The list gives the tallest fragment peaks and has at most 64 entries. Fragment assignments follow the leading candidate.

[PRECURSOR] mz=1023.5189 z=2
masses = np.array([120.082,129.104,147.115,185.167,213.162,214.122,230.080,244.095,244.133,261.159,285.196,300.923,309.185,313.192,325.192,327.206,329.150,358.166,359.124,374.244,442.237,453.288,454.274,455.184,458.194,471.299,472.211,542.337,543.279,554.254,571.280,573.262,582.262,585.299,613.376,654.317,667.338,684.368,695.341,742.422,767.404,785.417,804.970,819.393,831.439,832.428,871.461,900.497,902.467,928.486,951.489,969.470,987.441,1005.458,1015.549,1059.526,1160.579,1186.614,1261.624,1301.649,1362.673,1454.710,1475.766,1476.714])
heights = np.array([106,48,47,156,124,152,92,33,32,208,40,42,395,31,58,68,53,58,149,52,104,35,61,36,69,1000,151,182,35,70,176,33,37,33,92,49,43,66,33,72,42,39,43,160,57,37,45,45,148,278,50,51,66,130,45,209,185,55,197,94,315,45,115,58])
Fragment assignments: 147.115 is y1 +K, 261.159 is y2 +N, 374.244 is y3 +L, 471.299 is y4 +P, 542.337 is y5 +A, 613.376 is y6 +A, 742.422 is y7 +E, 871.461 is y8 +E, 928.486 is y9 +G, 1059.526 is y10 +M, 1160.579 is y11 +T, 1261.624 is y12 +T, 1362.673 is y13 +T, 1475.766 is y14 +L, 213.162 is b2 +IV, 327.206 is b3 +N, 442.237 is b4 +D, 571.280 is b5 +E, 684.368 is b6 +L, 785.417 is b7 +T, 129.104 is y1-H2O, 244.133 is y2-NH3, 453.288 is y4-H2O, 454.274 is y4-NH3, 554.254 is b5-NH3, 667.338 is b6-NH3, 767.404 is b7-H2O, 185.167 is a2, 214.122 is int(VN), 230.080 is int(ND), 325.192 is int(PLN), 329.150 is int(VND), 358.166 is int(DEL), 359.124 is int(NDE), 458.194 is int(VNDE), 472.211 is int(NDEL)
Sequences that fit: {"IVNDELTTTMGEEAAPLNK": "99%"}
Molecular formula: C86H144N22O33S; Precursor error: +12.0 ppm; Intensity explained: 71%; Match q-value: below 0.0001; Source protein: Signal recognition particle protein (ffh, A0A9Q3SYS5); Residues: 78-96; Species: Leuconostoc gasicomitatum; Observed mass: 2045.023 Da

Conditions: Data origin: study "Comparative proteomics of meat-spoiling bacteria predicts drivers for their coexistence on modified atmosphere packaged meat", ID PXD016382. Sample conditions: material: bacterial cells; medium: meat simulation medium; time: exponential growth phase. The digestion used trypsin. Instrument = Q Exactive HF-X; fragmentation = HCD.